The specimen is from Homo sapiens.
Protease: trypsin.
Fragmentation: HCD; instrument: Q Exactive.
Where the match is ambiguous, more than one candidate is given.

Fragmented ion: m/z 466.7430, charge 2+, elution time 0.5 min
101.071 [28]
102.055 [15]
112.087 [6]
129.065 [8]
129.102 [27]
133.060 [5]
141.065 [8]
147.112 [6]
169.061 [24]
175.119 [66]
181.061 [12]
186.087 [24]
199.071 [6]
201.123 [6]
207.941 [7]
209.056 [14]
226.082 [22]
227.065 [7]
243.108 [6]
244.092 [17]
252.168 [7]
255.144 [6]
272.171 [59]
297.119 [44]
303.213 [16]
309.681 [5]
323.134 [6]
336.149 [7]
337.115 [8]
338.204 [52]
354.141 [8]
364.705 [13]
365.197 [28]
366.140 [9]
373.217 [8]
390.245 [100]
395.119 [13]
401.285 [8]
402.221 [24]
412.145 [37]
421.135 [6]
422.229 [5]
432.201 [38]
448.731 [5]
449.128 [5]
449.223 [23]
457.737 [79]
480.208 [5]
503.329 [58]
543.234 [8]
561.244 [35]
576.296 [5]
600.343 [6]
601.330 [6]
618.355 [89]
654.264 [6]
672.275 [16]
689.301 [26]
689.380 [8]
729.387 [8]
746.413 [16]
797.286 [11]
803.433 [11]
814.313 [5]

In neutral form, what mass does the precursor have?
It comes to 931.471 Da, via (m/z − 1.00728) × 2.

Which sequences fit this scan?
EGQDISKR
Est. probability: 0.99

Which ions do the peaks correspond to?
- immonium Q, 101.071
- a1, 102.055
- immonium R-NH3, 112.087
- b2-H2O, 169.061
- y1, 175.119
- internal GQ, 186.087
- internal IS, 201.123
- internal QD, 244.092
- y4^2, 252.168
- b3-H2O, 297.119
- y2, 303.213
- y5^2, 309.681
- y6-H2O^2, 364.705
- y6-NH3^2, 365.197
- y3-NH3, 373.217
- y3, 390.245
- y7^2, 402.221
- b4-H2O, 412.145
- precursor-H2O^2, 457.737
- y4, 503.329
- b5, 543.234
- y5-H2O, 600.343
- y5-NH3, 601.330
- y5, 618.355
- y6-NH3, 729.387
- y6, 746.413
- y7, 803.433

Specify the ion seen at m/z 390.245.
Assignment for m/z 390.245: y3, i.e. the last 3 residues (SKR), charge 1+.

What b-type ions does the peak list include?
b5.

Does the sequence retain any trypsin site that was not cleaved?
1 left uncut: after K7.

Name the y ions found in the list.
y1, y2, y3, y4, y5, y6 and y7.